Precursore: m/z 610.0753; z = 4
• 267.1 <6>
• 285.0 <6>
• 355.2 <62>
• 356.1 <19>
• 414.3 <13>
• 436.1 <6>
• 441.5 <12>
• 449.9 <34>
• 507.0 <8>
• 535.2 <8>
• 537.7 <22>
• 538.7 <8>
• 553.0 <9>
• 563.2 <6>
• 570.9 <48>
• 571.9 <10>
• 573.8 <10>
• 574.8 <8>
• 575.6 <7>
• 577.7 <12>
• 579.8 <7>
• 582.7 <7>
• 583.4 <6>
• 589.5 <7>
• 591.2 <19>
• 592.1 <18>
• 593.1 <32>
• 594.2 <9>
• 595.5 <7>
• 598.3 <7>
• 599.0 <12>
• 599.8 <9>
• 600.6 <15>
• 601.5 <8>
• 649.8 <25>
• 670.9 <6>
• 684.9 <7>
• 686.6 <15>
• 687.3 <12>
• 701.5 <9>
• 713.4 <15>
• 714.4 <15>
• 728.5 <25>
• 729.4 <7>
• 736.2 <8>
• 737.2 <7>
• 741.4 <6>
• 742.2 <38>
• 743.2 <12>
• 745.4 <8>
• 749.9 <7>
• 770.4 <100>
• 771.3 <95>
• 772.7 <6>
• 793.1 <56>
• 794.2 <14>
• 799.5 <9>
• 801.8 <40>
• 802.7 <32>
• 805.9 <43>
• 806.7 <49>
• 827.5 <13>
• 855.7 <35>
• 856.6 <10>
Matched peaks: b_8++ 414.3, b_9++ 449.9, b_11++ 507.0, b_12++ 535.2, b_13++ or y_16+++ 570.9, y_9++ 593.1, y_11++ 684.9, y_12++ 713.4, b_7 728.5, b_7 iso1 729.4, y_13++ 742.2, y_14++ 770.4, a_8 799.5, y_15++ 805.9, b_8 827.5, y_16++ 855.7
Match: AIKNDSVVAGGGAIEM[+15.9949]ELSKYLR (0.90)
PTMs: oxidation on M16
Chemical formula: C105H177N29O35S
Intensity explained: 36%
Bonds covered: 7 of 22
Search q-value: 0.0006
Source protein: T-complex protein 1 subunit eta (Cct7, P80313)
Location: 399-421
Taxon: Mus musculus

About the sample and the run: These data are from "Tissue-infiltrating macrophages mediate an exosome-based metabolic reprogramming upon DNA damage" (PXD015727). organism=Mus musculus. Protein cleavage by trypsin. Spectra from LTQ Orbitrap. Low-resolution MS/MS; allow 0.5 m/z on fragment masses.